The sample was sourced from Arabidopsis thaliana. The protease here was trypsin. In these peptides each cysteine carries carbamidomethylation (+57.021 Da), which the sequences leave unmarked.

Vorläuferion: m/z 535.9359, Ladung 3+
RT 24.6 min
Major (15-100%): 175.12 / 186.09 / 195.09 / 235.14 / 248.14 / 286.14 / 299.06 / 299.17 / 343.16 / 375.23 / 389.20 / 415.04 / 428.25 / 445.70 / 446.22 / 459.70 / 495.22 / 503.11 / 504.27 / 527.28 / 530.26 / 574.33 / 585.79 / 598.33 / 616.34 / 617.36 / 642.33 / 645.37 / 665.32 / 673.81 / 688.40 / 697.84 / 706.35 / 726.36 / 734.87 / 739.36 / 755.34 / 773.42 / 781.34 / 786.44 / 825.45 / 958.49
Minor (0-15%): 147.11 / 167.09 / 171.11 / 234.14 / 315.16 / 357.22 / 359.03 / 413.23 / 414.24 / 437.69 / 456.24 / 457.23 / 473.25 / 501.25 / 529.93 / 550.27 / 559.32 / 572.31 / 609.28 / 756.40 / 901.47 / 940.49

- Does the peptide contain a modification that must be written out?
  Modifications to report: none.

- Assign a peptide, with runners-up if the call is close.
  {"HGQLACNHALESIR": "high"}

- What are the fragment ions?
  a2 = 167.09, y1 = 175.12, b2 = 195.09, internal-GQL = 299.17, y3-H2O = 357.22, y3 = 375.23, y7^2 = 413.23, b8^2 = 459.70, b9^2 = 495.22, y4 = 504.27, precursor-H2O^3 = 529.93, precursor-NH3^3 = 530.26, y9^2 = 550.27, y10^2 = 585.79, y5 = 617.36, y11^2 = 642.33, y6 = 688.40, y12-NH3^2 = 697.84, y12^2 = 706.35, y13-NH3^2 = 726.36, y13^2 = 734.87, b7 = 781.34, y7 = 825.45